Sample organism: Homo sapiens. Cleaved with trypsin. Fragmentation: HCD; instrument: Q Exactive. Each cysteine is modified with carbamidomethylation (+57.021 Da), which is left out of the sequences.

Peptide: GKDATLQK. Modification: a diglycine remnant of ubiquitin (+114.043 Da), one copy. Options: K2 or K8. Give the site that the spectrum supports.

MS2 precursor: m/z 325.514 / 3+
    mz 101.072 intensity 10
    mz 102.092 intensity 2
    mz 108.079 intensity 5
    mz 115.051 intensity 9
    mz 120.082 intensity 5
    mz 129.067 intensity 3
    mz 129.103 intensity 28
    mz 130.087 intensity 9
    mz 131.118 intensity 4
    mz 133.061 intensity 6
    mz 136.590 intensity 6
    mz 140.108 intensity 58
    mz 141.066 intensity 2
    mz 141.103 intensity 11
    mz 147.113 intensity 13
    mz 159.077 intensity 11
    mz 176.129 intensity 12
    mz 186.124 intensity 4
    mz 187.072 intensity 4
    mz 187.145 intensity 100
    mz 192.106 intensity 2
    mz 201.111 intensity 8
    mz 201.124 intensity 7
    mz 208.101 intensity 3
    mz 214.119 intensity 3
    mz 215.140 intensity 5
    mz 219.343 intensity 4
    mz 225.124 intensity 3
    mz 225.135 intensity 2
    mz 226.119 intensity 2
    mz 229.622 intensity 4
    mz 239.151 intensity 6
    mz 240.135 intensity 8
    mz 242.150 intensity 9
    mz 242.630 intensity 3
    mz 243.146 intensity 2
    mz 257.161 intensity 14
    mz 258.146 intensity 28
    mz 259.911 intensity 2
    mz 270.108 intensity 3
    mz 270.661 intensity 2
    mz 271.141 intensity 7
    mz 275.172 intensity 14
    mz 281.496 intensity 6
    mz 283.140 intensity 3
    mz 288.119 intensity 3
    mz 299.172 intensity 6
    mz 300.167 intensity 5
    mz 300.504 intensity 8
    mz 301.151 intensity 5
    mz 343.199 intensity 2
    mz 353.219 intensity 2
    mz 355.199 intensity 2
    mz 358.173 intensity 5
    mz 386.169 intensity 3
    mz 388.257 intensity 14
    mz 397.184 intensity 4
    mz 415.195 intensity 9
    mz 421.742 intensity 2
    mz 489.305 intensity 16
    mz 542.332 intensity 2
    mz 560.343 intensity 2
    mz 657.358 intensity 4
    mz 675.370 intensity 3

The signal assigned to y2 at 275.172, y3 at 388.257 and y4 at 489.305 is compatible with K2 and not with K8. Modification site K2, peptide GK[+114.0429]DATLQK.

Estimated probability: 0.99
Identified fragments: 147.113 y1 +K, 275.172 y2 +Q, 388.257 y3 +L, 489.305 y4 +T, 560.343 y5 +A, 675.370 y6 +D, 300.167 b2 +GK[+114.0429], 415.195 b3 +D, 208.101 b3²⁺, 129.103 y1-H2O, 130.087 y1-NH3, 257.161 y2-H2O, 258.146 y2-NH3, 542.332 y5-H2O, 657.358 y6-H2O, 283.140 b2-NH3, 397.184 b3-H2O, 270.108 internal DAT-H2O, 288.119 internal DAT, 343.199 internal TLQ, 101.072 Imm-Q